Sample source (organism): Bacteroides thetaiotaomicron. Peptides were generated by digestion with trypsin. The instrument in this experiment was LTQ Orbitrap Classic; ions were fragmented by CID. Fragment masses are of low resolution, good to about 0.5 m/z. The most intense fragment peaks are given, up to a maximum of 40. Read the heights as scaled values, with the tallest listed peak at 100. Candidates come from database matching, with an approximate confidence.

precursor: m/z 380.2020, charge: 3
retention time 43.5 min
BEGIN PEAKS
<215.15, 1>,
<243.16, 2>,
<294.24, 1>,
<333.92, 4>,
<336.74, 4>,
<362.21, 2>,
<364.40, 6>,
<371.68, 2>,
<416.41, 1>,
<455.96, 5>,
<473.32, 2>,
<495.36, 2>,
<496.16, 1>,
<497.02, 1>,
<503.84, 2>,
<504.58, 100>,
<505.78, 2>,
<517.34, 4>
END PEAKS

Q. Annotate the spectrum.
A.
333.92 y6^2+
455.96 y8^2+ +DE
504.58 y9^2+ +P
336.74 y9^3+
362.21 b6^2+

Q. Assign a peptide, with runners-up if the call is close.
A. MPDELHGIVK 0.99

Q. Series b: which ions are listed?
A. b6.